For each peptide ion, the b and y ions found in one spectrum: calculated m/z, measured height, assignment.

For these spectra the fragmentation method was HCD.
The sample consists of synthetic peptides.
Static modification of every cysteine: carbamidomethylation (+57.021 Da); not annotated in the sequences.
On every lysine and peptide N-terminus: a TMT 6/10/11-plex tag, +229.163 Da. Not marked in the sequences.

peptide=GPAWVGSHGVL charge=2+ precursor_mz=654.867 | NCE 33
MZ=287.192 | i=2 | ion=b1
MZ=425.251 | i=8 | ion=y4
MZ=455.282 | i=3 | ion=b3
MZ=511.274 | i=20 | ion=b8++
MZ=511.775 | i=8 | ion=y10++
MZ=512.283 | i=2 | ion=y5
MZ=539.785 | i=100 | ion=b9++
MZ=569.304 | i=4 | ion=y6
MZ=589.319 | i=37 | ion=b10++
MZ=641.361 | i=11 | ion=b4
MZ=668.373 | i=2 | ion=y7
MZ=740.429 | i=7 | ion=b5
MZ=797.451 | i=7 | ion=b6
MZ=884.483 | i=15 | ion=b7
MZ=1021.542 | i=1 | ion=b8

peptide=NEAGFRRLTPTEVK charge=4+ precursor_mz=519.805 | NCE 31
MZ=238.176 | i=3 | ion=y2++
MZ=344.213 | i=2 | ion=b1
MZ=354.200 | i=3 | ion=b7+++
MZ=376.276 | i=17 | ion=y1
MZ=401.747 | i=3 | ion=y5++
MZ=425.577 | i=8 | ion=b9+++
MZ=473.256 | i=32 | ion=b2
MZ=475.344 | i=14 | ion=y2
MZ=491.611 | i=3 | ion=b11+++
MZ=534.625 | i=14 | ion=b12+++
MZ=535.321 | i=100 | ion=y12+++
MZ=544.293 | i=1 | ion=b3
MZ=567.648 | i=2 | ion=b13+++
MZ=604.387 | i=6 | ion=y3
MZ=705.434 | i=1 | ion=y4
MZ=801.433 | i=1 | ion=b12++
MZ=802.487 | i=2 | ion=y5

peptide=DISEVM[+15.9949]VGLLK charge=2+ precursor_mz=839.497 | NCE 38
MZ=345.197 | i=100 | ion=b1
MZ=376.276 | i=66 | ion=y1
MZ=458.281 | i=31 | ion=b2
MZ=489.360 | i=30 | ion=y2
MZ=545.313 | i=27 | ion=b3
MZ=602.444 | i=9 | ion=y3
MZ=659.465 | i=33 | ion=y4
MZ=674.356 | i=64 | ion=b4
MZ=758.534 | i=12 | ion=y5
MZ=773.424 | i=36 | ion=b5
MZ=920.460 | i=5 | ion=b6
MZ=1019.528 | i=1 | ion=b7
MZ=1076.550 | i=2 | ion=b8
MZ=1189.634 | i=1 | ion=b9

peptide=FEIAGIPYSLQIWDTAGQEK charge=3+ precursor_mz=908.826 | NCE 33
MZ=376.276 | i=17 | ion=y1
MZ=505.318 | i=14 | ion=y2
MZ=506.281 | i=4 | ion=b2
MZ=619.365 | i=4 | ion=b3
MZ=633.377 | i=5 | ion=y3
MZ=690.398 | i=38 | ion=y4
MZ=747.424 | i=26 | ion=b5
MZ=761.435 | i=14 | ion=y5
MZ=860.508 | i=100 | ion=b6
MZ=862.483 | i=17 | ion=y6
MZ=977.510 | i=15 | ion=y7
MZ=1120.624 | i=6 | ion=b8
MZ=1163.589 | i=20 | ion=y8
MZ=1207.656 | i=5 | ion=b9
MZ=1276.673 | i=7 | ion=y9

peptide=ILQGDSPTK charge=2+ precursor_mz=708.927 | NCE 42
MZ=343.254 | i=100 | ion=b1
MZ=376.276 | i=55 | ion=y1
MZ=456.338 | i=46 | ion=b2
MZ=477.323 | i=8 | ion=y2
MZ=574.376 | i=55 | ion=y3
MZ=584.397 | i=25 | ion=b3
MZ=641.418 | i=8 | ion=b4
MZ=661.408 | i=73 | ion=y4
MZ=756.445 | i=52 | ion=b5
MZ=776.435 | i=7 | ion=y5
MZ=833.457 | i=24 | ion=y6
MZ=843.477 | i=16 | ion=b6
MZ=961.515 | i=10 | ion=y7
MZ=1041.578 | i=4 | ion=b8
MZ=1074.599 | i=15 | ion=y8

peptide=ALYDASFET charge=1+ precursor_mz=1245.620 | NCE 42
MZ=301.207 | i=100 | ion=b1
MZ=414.291 | i=41 | ion=b2
MZ=577.355 | i=10 | ion=b3
MZ=692.382 | i=49 | ion=b4
MZ=763.419 | i=6 | ion=b5
MZ=850.451 | i=2 | ion=b6

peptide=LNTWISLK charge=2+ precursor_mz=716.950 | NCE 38
MZ=343.254 | i=68 | ion=b1
MZ=376.276 | i=79 | ion=y1
MZ=457.297 | i=44 | ion=b2
MZ=489.360 | i=34 | ion=y2
MZ=558.345 | i=53 | ion=b3
MZ=576.392 | i=100 | ion=y3
MZ=689.476 | i=56 | ion=y4
MZ=744.424 | i=59 | ion=b4
MZ=857.508 | i=42 | ion=b5
MZ=875.555 | i=31 | ion=y5
MZ=944.540 | i=27 | ion=b6
MZ=976.603 | i=16 | ion=y6
MZ=1057.624 | i=9 | ion=b7
MZ=1090.646 | i=33 | ion=y7

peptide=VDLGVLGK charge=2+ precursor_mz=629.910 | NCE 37
MZ=329.239 | i=32 | ion=b1
MZ=376.276 | i=17 | ion=y1
MZ=433.297 | i=48 | ion=y2
MZ=444.266 | i=100 | ion=b2
MZ=546.381 | i=47 | ion=y3
MZ=557.350 | i=22 | ion=b3
MZ=614.371 | i=37 | ion=b4
MZ=645.450 | i=12 | ion=y4
MZ=702.471 | i=43 | ion=y5
MZ=713.440 | i=46 | ion=b5
MZ=815.555 | i=55 | ion=y6
MZ=826.524 | i=28 | ion=b6
MZ=883.545 | i=9 | ion=b7
MZ=930.582 | i=46 | ion=y7

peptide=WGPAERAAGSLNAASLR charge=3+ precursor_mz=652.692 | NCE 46
MZ=175.119 | i=100 | ion=y1
MZ=288.203 | i=8 | ion=y2
MZ=375.235 | i=11 | ion=y3
MZ=416.250 | i=29 | ion=b1
MZ=446.272 | i=11 | ion=y4
MZ=463.756 | i=5 | ion=b6++
MZ=473.271 | i=54 | ion=b2
MZ=480.267 | i=3 | ion=y10++
MZ=499.274 | i=3 | ion=b7++
MZ=517.309 | i=12 | ion=y5
MZ=563.304 | i=6 | ion=b9++
MZ=570.324 | i=3 | ion=b3
MZ=593.836 | i=6 | ion=y12++
MZ=606.820 | i=31 | ion=b10++
MZ=631.352 | i=18 | ion=y6
MZ=641.361 | i=29 | ion=b4
MZ=663.362 | i=13 | ion=b11++
MZ=720.383 | i=38 | ion=b12++
MZ=742.402 | i=12 | ion=y15++
MZ=744.436 | i=8 | ion=y7
MZ=755.902 | i=10 | ion=b13++
MZ=770.403 | i=16 | ion=b5
MZ=770.913 | i=6 | ion=y16++
MZ=831.468 | i=8 | ion=y8
MZ=888.490 | i=27 | ion=y9
MZ=891.478 | i=5 | ion=b16++
MZ=959.527 | i=14 | ion=y10
MZ=1030.564 | i=20 | ion=y11